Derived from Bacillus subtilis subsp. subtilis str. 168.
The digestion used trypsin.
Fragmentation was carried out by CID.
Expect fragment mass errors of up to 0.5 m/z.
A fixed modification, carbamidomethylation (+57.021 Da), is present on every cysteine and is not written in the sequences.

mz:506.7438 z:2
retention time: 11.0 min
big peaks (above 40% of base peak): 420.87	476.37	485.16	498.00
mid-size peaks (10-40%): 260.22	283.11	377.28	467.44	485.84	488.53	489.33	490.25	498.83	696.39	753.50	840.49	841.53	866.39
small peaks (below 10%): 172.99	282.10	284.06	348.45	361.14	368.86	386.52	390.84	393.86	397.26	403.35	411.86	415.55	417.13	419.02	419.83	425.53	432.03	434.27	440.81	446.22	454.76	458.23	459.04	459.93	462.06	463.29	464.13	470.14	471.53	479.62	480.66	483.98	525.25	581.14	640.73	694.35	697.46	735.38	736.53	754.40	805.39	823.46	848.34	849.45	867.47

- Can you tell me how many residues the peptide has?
  9 residues long.

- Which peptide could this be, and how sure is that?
  1. [+43.0058]-ESGGNQHLK (0.90)

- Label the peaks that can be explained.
  498.00 prec-H2O(2+), 420.87 y8(2+), 840.49 y8, 753.50 y7, 841.53 y8 M+1, 377.28 y7(2+) or b7(2+), 866.39 b8, 260.22 y2 or b2, 696.39 y6, 411.86 y8-H2O(2+), 172.99 b1, 697.46 y6 M+1, 754.40 y7 M+1, 397.26 y3, 823.46 y8-NH3, 867.47 b8 M+1, 470.14 b5-H2O, 848.34 b8-H2O, 735.38 b7-H2O

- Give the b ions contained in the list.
  b1 and b8.

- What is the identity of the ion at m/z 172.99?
  m/z 172.99 = b1; the first residue (E), charge 1+.

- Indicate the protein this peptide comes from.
  PTS system mannose-specific EIIBCA component (manP, O31645), residues 607 to 615.

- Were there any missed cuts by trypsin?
  No site was missed.